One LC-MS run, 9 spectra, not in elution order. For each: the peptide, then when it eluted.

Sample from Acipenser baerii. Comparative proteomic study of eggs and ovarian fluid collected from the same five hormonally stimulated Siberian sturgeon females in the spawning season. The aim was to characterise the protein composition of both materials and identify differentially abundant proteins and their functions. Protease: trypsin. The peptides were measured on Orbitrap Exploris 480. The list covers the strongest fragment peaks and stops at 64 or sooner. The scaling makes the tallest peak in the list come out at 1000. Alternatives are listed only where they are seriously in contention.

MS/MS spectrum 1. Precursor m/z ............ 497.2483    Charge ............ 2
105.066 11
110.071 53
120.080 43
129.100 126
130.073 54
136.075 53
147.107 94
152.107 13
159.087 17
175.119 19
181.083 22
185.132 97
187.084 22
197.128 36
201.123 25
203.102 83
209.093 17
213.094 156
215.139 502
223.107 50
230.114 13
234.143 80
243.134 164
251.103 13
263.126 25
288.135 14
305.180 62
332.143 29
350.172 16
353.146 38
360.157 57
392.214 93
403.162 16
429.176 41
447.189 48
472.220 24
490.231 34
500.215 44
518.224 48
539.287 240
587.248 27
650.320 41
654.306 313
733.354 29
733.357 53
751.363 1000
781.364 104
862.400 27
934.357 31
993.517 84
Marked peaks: 234.14 -> y2 +SK, 305.18 -> y3 +A, 392.21 -> y4 +S, 539.29 -> y5 +F, 654.31 -> y6 +D, 751.36 -> y7 +P, 243.13 -> b2 +LE, 733.35 -> y7-18, 862.40 -> y8-18, 215.14 -> a2, 360.16 -> int PDF, 447.19 -> int PDFS, 518.22 -> int PDFSA, 120.08 -> imm(F)
Best match: LEPDFSASK - 0.99
Elution time: 23.5 minutes

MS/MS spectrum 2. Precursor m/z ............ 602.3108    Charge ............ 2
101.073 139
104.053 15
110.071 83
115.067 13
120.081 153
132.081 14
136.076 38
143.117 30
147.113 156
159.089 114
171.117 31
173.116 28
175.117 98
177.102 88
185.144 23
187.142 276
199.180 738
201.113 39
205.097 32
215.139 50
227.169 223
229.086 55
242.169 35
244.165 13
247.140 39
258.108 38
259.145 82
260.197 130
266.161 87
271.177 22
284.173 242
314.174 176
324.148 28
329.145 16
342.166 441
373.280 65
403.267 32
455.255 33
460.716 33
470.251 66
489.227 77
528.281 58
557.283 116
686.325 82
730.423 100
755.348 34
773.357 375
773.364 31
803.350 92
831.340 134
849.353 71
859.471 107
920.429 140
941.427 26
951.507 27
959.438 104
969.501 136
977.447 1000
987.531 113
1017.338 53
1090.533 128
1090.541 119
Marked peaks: 147.11 -> y1 +K, 284.17 -> y2 +H, 470.25 -> y3 +W, 557.28 -> y4 +S, 686.33 -> y5 +E, 773.36 -> y6 +S, 920.43 -> y7 +F, 460.72 -> y7^2+, 977.45 -> y8 +G, 489.23 -> y8^2+, 1090.53 -> y9 +L, 266.16 -> y2-18, 755.35 -> y6-18, 959.44 -> y8-18, 199.18 -> a2, 177.10 -> int GF-28, 205.10 -> int GF, 110.07 -> imm(H), 120.08 -> imm(F), 159.09 -> imm(W)
Best match: LLGFSESWHK - 0.99
Elution time: 46.0 minutes

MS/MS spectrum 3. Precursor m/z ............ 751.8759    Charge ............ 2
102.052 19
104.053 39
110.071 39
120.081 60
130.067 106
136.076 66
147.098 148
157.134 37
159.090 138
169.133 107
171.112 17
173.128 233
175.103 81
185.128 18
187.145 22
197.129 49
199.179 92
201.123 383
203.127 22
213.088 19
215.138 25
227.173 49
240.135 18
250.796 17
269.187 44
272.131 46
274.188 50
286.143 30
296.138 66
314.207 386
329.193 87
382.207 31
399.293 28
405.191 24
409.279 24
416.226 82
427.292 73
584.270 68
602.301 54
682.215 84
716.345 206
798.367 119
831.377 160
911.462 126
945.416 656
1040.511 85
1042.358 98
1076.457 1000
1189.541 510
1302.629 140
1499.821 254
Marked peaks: 329.19 -> y3 +GPR, 416.23 -> y4 +S, 602.30 -> y5 +W, 716.35 -> y6 +N, 831.38 -> y7 +D, 945.42 -> y8 +N, 1076.46 -> y9 +M, 1189.54 -> y10 +L, 1302.63 -> y11 +L, 201.12 -> b2 +SL, 314.21 -> b3 +L, 427.29 -> b4 +L, 409.28 -> b4-18, 173.13 -> a2, 399.29 -> a4, 104.05 -> imm(M), 159.09 -> imm(W)
Best match: SLLLMNDNWSGPR - 0.99
Elution time: 62.1 minutes

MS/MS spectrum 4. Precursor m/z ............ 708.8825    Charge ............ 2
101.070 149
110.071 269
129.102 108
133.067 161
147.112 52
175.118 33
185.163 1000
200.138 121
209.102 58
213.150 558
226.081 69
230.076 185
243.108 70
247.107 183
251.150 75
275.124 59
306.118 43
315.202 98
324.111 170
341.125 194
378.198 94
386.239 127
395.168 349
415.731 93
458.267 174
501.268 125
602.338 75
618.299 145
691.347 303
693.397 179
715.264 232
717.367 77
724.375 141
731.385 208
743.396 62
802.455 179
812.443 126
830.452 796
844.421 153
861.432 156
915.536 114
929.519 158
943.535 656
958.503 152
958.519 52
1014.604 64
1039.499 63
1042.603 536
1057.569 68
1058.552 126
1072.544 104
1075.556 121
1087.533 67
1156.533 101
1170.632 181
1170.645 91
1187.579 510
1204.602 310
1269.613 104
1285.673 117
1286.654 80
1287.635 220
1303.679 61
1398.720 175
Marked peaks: 247.11 -> y2 +NN, 724.38 -> y6, 861.43 -> y7 +H, 1075.56 -> y9 +TL, 1204.60 -> y10 +E, 1303.68 -> y11 +V, 693.40 -> b6, 830.45 -> b7 +H, 415.73 -> b7^2+, 943.54 -> b8 +L, 1042.60 -> b9 +V, 1170.65 -> b10 +Q, 230.08 -> y2-17, 844.42 -> y7-17, 1057.57 -> y9-18, 1058.55 -> y9-17, 1187.58 -> y10-17, 1285.67 -> y11-18, 1286.65 -> y11-17, 812.44 -> b7-18, 185.16 -> a2, 802.46 -> a7, 915.54 -> a8, 1014.60 -> a9, 243.11 -> int QN, 251.15 -> int LH, 275.12 -> int HH, 101.07 -> imm(Q), 110.07 -> imm(H)
Best match: IVETLHHLVQNN - 0.99
Elution time: 27.4 minutes

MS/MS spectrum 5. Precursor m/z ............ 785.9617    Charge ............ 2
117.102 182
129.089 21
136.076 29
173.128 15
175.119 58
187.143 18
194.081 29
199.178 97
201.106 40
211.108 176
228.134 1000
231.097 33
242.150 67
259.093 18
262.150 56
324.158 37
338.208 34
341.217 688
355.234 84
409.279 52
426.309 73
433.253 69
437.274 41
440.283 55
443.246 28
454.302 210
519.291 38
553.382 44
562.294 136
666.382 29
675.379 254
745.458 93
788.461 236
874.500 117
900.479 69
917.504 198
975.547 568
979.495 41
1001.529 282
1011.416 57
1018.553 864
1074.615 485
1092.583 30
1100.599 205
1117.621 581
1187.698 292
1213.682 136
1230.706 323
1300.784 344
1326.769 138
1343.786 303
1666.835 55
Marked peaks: 175.12 -> y1 +R, 262.15 -> y2 +S, 433.25 -> y3 +K[Carbamyl], 562.29 -> y4 +E, 675.38 -> y5 +I, 788.46 -> y6 +I, 917.50 -> y7 +E, 1018.55 -> y8 +T, 1117.62 -> y9 +V, 1230.71 -> y10 +L, 1343.79 -> y11 +L, 228.13 -> b2 +VQ, 341.22 -> b3 +L, 454.30 -> b4 +L, 900.48 -> y7-17, 1001.53 -> y8-17, 1100.60 -> y9-17, 1213.68 -> y10-17, 1326.77 -> y11-17, 211.11 -> b2-17, 437.27 -> b4-17, 426.31 -> a4, 231.10 -> int TE, 242.15 -> int QL, 355.23 -> int QLL, 443.25 -> int LVTE
Best match: VQLLVTEIIEK[Carbamyl]SR - 0.90
Elution time: 80.4 minutes

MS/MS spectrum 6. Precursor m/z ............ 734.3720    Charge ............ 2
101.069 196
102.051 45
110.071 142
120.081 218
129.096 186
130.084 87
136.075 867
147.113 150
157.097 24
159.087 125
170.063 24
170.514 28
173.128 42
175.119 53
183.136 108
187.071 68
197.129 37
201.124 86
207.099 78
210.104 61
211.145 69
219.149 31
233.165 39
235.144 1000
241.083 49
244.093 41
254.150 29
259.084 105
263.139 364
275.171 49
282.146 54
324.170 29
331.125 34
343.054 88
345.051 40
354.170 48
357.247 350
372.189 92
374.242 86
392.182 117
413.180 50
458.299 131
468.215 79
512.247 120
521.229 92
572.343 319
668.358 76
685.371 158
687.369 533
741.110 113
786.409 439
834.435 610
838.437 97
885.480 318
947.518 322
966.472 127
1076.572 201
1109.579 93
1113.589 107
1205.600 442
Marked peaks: 147.11 -> y1 +K, 357.25 -> y3 +PI, 458.30 -> y4 +T, 572.34 -> y5 +N, 687.37 -> y6 +N[Deamidated], 834.44 -> y7 +F, 947.52 -> y8 +L, 1076.57 -> y9 +E, 1205.60 -> y10 +E, 263.14 -> b2 +YV, 392.18 -> b3 +E, 521.23 -> b4 +E, 130.08 -> y1-17, 235.14 -> a2, 211.15 -> int PI, 331.13 -> int N[Deamidated]NT, 120.08 -> imm(F), 136.08 -> imm(Y)
Best match: YVEELFN[Deamidated]NTPIK - 0.95
Elution time: 51.7 minutes

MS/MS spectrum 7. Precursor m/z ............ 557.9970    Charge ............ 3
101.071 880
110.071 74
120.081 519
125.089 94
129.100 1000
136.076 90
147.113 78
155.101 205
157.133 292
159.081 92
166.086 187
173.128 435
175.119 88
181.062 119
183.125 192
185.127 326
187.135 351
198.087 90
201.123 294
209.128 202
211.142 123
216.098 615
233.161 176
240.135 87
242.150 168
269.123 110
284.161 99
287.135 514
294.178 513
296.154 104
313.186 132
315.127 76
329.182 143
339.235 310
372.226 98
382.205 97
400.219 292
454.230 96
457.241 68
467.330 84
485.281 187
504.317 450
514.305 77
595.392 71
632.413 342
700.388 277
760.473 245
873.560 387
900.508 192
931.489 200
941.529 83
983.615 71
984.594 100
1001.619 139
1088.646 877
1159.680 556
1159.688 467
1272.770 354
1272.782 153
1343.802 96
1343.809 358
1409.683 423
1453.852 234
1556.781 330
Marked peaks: 166.09 -> y1 +F, 294.18 -> y2 +K, 504.32 -> y4 +PI, 632.41 -> y5 +K, 760.47 -> y6 +Q, 873.56 -> y7 +L, 1001.62 -> y8 +Q, 1088.65 -> y9 +S, 1159.68 -> y10 +A, 1272.77 -> y11 +L, 1343.80 -> y12 +A, 201.12 -> b2 +LS, 329.18 -> b3 +Q, 400.22 -> b4 +A, 372.23 -> y6-17^2+, 984.59 -> y8-17, 1453.85 -> y13-18, 382.21 -> b4-18, 173.13 -> a2, 269.12 -> int SQA-18, 287.14 -> int SQA, 313.19 -> int QAL, 457.24 -> int SQLQ, 101.07 -> imm(Q), 120.08 -> imm(F)
Best match: LSQALASQLQKPIKF - 0.99
Elution time: 50.3 minutes

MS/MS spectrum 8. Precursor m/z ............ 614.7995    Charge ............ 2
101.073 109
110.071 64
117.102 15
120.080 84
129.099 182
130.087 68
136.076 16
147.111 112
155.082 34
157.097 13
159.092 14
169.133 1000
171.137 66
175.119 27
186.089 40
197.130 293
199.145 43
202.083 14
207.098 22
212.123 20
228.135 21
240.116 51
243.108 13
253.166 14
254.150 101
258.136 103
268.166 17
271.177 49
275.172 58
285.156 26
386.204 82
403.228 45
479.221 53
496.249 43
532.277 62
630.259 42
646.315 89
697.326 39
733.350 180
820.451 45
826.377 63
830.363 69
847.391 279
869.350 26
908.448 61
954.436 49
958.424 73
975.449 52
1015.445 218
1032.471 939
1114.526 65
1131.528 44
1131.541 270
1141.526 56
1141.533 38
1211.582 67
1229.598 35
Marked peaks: 147.11 -> y1 +K, 275.17 -> y2 +Q, 403.23 -> y3 +Q, 532.28 -> y4 +E, 646.32 -> y5 +N, 733.35 -> y6 +S, 847.39 -> y7 +N, 975.45 -> y8 +Q, 1032.47 -> y9 +G, 1131.54 -> y10 +V, 197.13 -> b2 +PV, 254.15 -> b3 +G, 496.25 -> b5 +QN, 697.33 -> b7 +SN, 826.38 -> b8 +E, 954.44 -> b9 +Q, 130.09 -> y1-17, 386.20 -> y3-17, 830.36 -> y7-17, 958.42 -> y8-17, 1015.45 -> y9-17, 1114.53 -> y10-17, 479.22 -> b5-17, 169.13 -> a2, 157.10 -> int VG, 186.09 -> int GQ, 202.08 -> int NS, 243.11 -> int QN, 285.16 -> int VGQ
Best match: PVGQNSNEQQK - 0.99
Elution time: 57.1 minutes

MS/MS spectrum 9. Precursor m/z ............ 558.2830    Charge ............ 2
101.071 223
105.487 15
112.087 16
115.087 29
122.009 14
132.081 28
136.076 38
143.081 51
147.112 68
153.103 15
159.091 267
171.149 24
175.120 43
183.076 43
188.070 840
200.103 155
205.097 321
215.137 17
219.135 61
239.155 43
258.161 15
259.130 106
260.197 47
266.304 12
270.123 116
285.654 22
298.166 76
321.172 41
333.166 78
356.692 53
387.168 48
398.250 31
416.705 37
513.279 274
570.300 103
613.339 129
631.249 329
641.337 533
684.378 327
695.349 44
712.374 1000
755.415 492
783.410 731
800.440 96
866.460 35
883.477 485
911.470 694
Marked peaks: 205.10 -> y1 +W, 398.25 -> b3 +RLQ, 513.28 -> b4 +D, 570.30 -> b5 +G, 285.65 -> b5^2+, 641.34 -> b6 +A, 321.17 -> b6^2+, 712.37 -> b7 +A, 356.69 -> b7^2+, 783.41 -> b8 +A, 911.47 -> b9 +Q, 387.17 -> y3-17, 695.35 -> b7-17, 613.34 -> a6, 684.38 -> a7, 755.42 -> a8, 883.48 -> a9, 115.09 -> int AA-28, 143.08 -> int AA, 200.10 -> int AQ, 101.07 -> imm(Q), 112.09 -> imm(R-17), 159.09 -> imm(W)
Best match: RLQDGAAAQW - 0.99
Elution time: 30.1 minutes